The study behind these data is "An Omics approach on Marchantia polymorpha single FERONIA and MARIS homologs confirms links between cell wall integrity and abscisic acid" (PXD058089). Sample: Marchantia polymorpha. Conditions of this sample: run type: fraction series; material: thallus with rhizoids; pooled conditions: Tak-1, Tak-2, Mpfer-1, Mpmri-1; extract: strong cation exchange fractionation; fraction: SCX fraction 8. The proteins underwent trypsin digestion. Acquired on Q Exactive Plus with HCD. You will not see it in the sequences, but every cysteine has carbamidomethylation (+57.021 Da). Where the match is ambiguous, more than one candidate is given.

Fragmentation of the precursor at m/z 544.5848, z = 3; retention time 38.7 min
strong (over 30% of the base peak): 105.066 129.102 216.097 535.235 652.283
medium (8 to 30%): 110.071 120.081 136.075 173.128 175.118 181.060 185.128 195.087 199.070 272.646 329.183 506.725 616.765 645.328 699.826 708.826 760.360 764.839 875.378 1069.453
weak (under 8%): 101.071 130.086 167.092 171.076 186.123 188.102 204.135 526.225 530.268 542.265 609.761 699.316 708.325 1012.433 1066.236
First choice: unidentified